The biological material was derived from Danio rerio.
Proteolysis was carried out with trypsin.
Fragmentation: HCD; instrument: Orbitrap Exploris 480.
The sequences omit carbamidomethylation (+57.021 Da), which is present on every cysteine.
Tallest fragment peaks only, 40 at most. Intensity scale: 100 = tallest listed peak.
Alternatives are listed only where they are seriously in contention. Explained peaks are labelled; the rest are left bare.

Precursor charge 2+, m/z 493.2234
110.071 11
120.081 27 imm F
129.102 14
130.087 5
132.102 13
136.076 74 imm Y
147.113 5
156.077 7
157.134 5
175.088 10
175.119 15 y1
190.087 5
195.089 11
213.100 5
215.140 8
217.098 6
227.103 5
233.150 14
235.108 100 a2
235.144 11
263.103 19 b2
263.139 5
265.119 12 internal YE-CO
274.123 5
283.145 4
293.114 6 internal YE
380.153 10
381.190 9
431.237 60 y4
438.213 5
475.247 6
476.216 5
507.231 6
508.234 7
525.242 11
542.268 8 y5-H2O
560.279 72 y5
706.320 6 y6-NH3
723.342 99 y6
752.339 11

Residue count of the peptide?
Residue count: 8.

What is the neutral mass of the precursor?
The calculation (m/z − 1.00728) × 2 returns 984.432 Da.

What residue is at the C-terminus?
That is arginine (R).

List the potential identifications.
{"DFYEGQAR": "firm, 98%"}

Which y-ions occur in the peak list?
y1, y4, y5 and y6.

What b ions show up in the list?
b2.

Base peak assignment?
At m/z 235.108: a2, corresponding to the first 2 residues (DF), charge 1+, minus CO.